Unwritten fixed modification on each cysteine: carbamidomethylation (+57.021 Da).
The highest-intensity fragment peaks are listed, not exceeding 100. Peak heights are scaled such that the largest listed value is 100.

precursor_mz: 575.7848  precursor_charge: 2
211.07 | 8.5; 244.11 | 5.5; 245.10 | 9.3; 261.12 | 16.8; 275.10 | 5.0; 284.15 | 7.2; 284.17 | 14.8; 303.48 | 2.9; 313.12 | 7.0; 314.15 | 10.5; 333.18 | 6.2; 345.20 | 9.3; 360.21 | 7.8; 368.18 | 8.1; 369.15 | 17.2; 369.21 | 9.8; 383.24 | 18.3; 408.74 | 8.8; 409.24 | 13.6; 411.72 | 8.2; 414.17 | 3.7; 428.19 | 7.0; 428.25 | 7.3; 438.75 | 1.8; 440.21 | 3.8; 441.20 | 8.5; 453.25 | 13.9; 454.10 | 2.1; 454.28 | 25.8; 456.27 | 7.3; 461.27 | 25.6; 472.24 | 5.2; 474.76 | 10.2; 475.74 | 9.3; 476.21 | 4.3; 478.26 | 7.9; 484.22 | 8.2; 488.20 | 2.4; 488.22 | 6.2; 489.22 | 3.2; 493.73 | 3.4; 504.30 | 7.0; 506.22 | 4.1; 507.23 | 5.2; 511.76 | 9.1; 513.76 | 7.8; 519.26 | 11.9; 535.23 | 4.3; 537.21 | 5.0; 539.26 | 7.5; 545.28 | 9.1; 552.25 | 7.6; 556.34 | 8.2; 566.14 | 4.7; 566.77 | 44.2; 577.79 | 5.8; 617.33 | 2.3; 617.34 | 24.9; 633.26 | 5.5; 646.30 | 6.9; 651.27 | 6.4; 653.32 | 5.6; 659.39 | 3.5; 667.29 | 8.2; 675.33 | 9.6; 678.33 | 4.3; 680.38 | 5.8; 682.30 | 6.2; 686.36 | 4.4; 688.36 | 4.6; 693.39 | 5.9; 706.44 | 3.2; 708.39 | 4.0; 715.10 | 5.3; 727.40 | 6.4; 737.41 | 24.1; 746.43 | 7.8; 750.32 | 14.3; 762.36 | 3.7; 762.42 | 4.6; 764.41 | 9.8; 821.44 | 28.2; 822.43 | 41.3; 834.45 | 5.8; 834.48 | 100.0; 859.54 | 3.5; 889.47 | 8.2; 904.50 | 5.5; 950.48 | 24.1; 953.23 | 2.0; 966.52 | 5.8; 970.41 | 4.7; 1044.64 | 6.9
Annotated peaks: 284.17 (y2), 369.15 (b4-18), 383.24 (y3), 454.28 (y4), 475.74 (y8^2+), 566.77 (precursor-18^2+), 617.34 (y5), 750.32 (b7-18), 764.41 (y6), 821.44 (y7), 950.48 (y8)
Interpretation: EAEGFYAVHK [highly likely, 90%]
PTMs: none | Bond coverage: 7 of 9 | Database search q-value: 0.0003 | Protein's organism: Brucella abortus | Neutral mass: 1149.555 Da

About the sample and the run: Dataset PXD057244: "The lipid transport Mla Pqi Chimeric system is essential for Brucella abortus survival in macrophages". Organism(s): Brucella abortus. The sample: material: cell lysate; extract: Strep-tag affinity pull-down of MpcA (MagStrep XT beads). Proteins were proteolysed with trypsin. The measurements were made on timsTOF Pro.